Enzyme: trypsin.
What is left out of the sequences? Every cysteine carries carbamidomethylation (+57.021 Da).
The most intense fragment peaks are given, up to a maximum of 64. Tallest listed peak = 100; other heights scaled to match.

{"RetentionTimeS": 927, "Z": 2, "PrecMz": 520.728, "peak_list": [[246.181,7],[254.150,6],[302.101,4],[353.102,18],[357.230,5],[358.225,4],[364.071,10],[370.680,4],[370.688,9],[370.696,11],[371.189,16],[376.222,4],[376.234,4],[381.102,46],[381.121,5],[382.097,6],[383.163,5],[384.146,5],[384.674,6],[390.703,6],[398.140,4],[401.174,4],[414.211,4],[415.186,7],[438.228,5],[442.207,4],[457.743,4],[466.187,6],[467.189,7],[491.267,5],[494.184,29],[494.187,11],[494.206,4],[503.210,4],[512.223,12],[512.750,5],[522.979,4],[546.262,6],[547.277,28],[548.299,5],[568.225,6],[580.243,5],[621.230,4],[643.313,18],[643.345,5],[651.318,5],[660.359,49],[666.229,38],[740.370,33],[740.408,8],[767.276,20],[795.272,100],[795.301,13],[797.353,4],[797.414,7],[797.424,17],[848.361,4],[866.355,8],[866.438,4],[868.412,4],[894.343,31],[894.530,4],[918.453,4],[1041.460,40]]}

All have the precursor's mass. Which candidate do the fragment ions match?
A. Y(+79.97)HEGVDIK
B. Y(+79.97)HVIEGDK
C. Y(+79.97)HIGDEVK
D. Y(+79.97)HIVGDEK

Best fit: C
b and y ions that find a matching peak: 5 for A, 4 for B, 10 for C and 6 for D.

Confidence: 0.99
Labelled peaks: 795.272 b(6), 660.359 y(6), 381.102 b(2), 666.229 b(5), 894.343 b(7), 494.184 b(3), 547.277 y(5), 767.276 a(6), 353.102 a(2), 797.414 y(7), 415.186 IGDE internal, 246.181 y(2), 466.187 a(3), 390.703 y(7)-NH3 2+, 302.101 GDE internal, 398.140 b(6) 2+